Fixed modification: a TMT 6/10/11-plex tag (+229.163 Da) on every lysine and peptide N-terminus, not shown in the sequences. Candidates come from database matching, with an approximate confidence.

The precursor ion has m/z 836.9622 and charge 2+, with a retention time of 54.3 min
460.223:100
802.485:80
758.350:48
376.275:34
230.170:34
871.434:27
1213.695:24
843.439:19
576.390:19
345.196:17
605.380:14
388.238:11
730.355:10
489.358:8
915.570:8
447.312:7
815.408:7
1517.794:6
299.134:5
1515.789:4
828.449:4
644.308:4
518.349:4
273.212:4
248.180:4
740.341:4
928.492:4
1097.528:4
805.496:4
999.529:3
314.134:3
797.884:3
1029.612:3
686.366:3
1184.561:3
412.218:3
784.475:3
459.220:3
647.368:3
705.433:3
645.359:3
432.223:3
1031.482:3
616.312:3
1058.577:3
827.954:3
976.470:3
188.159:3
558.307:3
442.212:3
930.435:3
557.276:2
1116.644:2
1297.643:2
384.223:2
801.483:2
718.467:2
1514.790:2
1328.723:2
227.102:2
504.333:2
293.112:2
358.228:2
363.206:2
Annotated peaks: b2 = 460.223 | y5 = 802.485 | b5 = 758.350 | y1 = 376.275 | intact tag = 230.170 | b6 = 871.434 | y9 = 1213.695 | a6 = 843.439 | y3 = 576.390 | b1 = 345.196 | a5 = 730.355 | y2 = 489.358 | y6 = 915.570 | internal PSN = 299.134 | p-NH3²⁺ = 828.449 | b4 = 644.308 | b5-H2O = 740.341 | b8 = 1097.528 | internal PES = 314.134 | y7 = 1029.612 | b9 = 1184.561 | internal PSNI = 412.218 | y5-H2O = 784.475 | y4 = 705.433 | a4 = 616.312 | p-H2O²⁺ = 827.954 | b2-H2O = 442.212 | b3 = 557.276 | y8 = 1116.644 | b10 = 1297.643 | y10 = 1328.723 | internal PE = 227.102
Suggested sequence: DDPSNIPESIK
Reliability: 99%
Elemental formula: C67[13C]8H123N15[15N]2O25; Error: +0.8 ppm; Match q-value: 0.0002; Protein match: Fatty acyl-CoA reductase wat (wat, Q8MS59); Measured neutral mass: 1671.910 Da

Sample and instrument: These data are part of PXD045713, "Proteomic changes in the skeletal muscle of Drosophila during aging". Organism of origin: Drosophila melanogaster. The sample: run type: fraction series; strain: w1118; material: thorax (skeletal muscle), male; mixed conditions: age 1 week and 8 weeks; fraction: 2. Protein digestion was performed with trypsin. Instrument and fragmentation method: Orbitrap Fusion, HCD.